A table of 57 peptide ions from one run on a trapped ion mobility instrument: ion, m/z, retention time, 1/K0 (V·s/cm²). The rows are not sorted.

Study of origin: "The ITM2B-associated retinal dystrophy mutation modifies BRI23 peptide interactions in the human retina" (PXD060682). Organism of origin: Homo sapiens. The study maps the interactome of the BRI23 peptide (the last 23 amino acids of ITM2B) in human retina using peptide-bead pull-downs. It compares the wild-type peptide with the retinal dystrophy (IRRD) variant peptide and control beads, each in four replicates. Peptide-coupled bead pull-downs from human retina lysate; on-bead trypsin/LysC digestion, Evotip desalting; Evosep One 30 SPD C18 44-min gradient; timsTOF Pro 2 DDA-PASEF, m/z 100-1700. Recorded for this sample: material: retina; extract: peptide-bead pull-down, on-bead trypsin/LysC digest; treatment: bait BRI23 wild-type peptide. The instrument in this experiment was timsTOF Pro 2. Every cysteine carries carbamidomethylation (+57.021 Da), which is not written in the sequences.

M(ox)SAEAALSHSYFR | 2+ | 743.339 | 21.0 min | 1.086
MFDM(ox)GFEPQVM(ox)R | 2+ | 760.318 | 36.4 min | 1.004
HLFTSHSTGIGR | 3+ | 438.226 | 10.7 min | 0.791
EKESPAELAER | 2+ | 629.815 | 10.2 min | 0.914
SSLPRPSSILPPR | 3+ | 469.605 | 23.7 min | 0.818
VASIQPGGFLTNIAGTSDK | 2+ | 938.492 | 35.6 min | 1.148
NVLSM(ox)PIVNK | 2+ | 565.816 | 18.0 min | 0.885
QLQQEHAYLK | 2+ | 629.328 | 10.7 min | 0.959
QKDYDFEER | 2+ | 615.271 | 11.3 min | 0.932
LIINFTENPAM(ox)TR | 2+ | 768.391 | 32.6 min | 1.044
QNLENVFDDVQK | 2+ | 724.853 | 30.4 min | 1.011
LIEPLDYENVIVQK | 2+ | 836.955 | 35.9 min | 1.095
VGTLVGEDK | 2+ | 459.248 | 10.3 min | 0.801
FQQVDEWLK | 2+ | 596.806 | 30.3 min | 0.895
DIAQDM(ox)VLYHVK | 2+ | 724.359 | 31.8 min | 1.030
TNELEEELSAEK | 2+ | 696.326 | 24.0 min | 0.965
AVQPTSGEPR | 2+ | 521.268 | 6.6 min | 0.800
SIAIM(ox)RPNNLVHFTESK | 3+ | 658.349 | 24.3 min | 0.903
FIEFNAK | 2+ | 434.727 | 21.5 min | 0.786
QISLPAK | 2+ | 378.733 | 14.7 min | 0.800
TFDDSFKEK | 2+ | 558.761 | 12.6 min | 0.908
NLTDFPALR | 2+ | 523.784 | 30.9 min | 0.861
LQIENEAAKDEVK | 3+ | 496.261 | 13.6 min | 0.795
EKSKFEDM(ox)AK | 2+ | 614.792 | 4.9 min | 0.892
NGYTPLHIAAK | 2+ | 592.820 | 17.1 min | 0.925
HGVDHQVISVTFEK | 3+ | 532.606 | 19.7 min | 0.863
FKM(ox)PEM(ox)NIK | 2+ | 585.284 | 26.3 min | 0.911
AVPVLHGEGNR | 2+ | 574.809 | 10.6 min | 0.908
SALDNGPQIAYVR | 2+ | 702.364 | 24.2 min | 0.991
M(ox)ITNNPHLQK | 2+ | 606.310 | 7.7 min | 0.911
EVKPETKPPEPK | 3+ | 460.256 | 6.9 min | 0.833
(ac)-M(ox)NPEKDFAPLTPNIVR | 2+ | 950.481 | 34.1 min | 1.157
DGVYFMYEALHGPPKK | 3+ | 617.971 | 34.0 min | 0.877
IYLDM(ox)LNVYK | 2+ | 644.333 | 37.4 min | 0.967
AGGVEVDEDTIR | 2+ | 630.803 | 15.9 min | 0.924
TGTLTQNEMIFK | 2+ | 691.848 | 27.0 min | 0.982
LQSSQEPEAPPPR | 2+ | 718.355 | 9.9 min | 0.944
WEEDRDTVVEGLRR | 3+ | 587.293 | 18.5 min | 0.862
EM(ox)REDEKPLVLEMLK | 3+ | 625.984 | 32.6 min | 0.864
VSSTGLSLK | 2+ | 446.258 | 14.6 min | 0.801
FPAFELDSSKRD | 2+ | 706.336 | 26.4 min | 0.994
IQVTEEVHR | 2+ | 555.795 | 11.0 min | 0.887
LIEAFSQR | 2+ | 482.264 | 19.1 min | 0.839
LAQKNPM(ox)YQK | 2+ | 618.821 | 5.6 min | 0.935
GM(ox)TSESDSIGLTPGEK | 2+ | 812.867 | 15.6 min | 1.036
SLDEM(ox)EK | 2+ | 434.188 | 5.1 min | 0.761
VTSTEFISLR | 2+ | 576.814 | 28.1 min | 0.899
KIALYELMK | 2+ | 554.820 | 30.3 min | 0.903
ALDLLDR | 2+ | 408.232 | 24.9 min | 0.775
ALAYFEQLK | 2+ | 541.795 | 30.5 min | 0.886
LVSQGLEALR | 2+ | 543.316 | 23.3 min | 0.879
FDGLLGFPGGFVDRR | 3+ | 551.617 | 38.6 min | 0.825
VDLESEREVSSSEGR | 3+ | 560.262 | 12.4 min | 0.810
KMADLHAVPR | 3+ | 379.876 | 10.7 min | 0.754
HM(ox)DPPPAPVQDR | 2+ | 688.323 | 8.8 min | 0.931
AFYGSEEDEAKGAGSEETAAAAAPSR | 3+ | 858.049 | 16.0 min | 1.133
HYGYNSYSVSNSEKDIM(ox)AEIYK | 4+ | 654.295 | 32.5 min | 0.922